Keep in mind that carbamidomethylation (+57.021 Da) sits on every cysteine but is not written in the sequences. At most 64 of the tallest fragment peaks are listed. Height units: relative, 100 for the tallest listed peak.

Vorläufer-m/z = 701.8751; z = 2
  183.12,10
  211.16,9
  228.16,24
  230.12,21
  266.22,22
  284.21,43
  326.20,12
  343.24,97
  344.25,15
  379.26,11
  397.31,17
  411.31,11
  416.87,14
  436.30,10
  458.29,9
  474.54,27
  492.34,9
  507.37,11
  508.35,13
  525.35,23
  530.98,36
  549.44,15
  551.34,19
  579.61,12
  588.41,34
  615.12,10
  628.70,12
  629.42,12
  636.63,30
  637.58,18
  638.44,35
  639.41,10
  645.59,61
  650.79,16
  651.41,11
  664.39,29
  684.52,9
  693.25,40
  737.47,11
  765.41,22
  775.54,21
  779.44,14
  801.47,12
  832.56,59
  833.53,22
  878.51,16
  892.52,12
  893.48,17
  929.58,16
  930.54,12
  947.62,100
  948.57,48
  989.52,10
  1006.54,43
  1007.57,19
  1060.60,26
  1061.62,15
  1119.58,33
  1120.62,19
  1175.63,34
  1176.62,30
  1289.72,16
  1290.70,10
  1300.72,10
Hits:
- INDLN(+0.98)GHLQIHK [0.98]
Modified residues: deamidation on N5
Precursor mass error: -0.6 ppm
Share of listed intensity explained: 74%
Backbone bonds with an ion: 10 of 11
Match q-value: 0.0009
Peak labels:
- 211.16: b2-NH3
- 228.16: b2
- 266.22: y2-H2O
- 284.21: y2
- 326.20: b3-NH3
- 343.24: b3
- 379.26: y3-H2O
- 397.31: y3
- 416.87: y7^2
- 474.54: y8^2
- 507.37: y4-H2O
- 508.35: y4-NH3
- 525.35: y4
- 530.98: y9^2
- 588.41: y10^2
- 638.44: y5
- 639.41: y5+i
- 645.59: y11^2
- 693.25: precursor-H2O^2
- 765.41: b7
- 775.54: y6
- 832.56: y7
- 833.53: y7+i
- 878.51: b8
- 947.62: y8
- 948.57: y8+i
- 989.52: b9-NH3
- 1006.54: b9
- 1007.57: b9+i
- 1060.60: y9
- 1061.62: y9+i
- 1119.58: b10
- 1120.62: b10+i
- 1175.63: y10
- 1176.62: y10+i
- 1289.72: y11
- 1290.70: y11+i

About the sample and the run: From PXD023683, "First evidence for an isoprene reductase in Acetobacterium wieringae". An anaerobic enrichment culture dominated by Acetobacterium wieringae (with a minor Comamonas sp.) was grown on H2/bicarbonate with or without isoprene to find proteins involved in isoprene reduction to methylbutene. Label-free comparative metaproteomics of replicate cultures from both conditions was combined with metagenome-assembled genomes. Recorded for this sample: organism: enrichment culture (Acetobacterium wieringae and Comamonas sp.); material: cells; medium: H2/bicarbonate minimal medium; treatment: isoprene; time: 10 days. Protease: trypsin. Mass spectrometer Orbitrap Fusion Lumos, fragmentation HCD. The fragment scans are low resolution (about ±0.5 m/z).